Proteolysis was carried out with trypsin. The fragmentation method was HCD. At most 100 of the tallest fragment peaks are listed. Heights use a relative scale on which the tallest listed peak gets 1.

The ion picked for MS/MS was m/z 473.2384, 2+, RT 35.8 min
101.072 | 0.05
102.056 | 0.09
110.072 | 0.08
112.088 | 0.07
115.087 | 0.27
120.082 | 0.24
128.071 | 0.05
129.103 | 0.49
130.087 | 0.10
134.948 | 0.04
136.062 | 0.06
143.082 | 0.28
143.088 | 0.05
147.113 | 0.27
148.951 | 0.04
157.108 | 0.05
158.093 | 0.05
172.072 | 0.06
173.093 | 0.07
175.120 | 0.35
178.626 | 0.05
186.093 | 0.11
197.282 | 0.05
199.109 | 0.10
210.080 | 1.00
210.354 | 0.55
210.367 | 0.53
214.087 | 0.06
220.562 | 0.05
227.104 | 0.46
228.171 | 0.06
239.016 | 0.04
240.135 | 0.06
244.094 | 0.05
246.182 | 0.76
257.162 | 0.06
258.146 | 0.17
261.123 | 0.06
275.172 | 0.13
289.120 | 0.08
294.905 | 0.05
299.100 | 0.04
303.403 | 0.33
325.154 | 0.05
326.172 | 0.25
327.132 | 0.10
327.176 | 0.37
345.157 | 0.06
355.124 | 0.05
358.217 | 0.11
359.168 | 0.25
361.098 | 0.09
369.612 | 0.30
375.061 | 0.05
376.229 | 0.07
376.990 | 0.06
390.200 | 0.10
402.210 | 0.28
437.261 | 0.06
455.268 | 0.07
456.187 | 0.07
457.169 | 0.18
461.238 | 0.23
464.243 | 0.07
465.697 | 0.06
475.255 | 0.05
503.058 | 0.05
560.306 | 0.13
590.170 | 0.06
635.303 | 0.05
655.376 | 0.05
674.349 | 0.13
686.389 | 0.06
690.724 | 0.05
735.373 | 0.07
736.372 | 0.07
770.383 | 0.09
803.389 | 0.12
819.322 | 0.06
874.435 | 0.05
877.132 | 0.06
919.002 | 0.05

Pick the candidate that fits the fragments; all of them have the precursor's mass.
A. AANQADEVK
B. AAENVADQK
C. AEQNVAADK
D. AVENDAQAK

Answer: B (AAENVADQK). Matched b and y ions: 5 for A, 9 for B, 2 for C and 2 for D.

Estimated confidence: almost certain
Marked peaks:
m/z 101.072: Imm-Q
m/z 102.056: Imm-E
m/z 115.087: a2
m/z 129.103: y1-H2O
m/z 130.087: y1-NH3
m/z 143.082: b2
m/z 147.113: y1
m/z 257.162: y2-H2O
m/z 258.146: y2-NH3
m/z 275.172: y2
m/z 390.200: y3
m/z 461.238: y4
m/z 560.306: y5
m/z 674.349: y6
m/z 803.389: y7
m/z 874.435: y8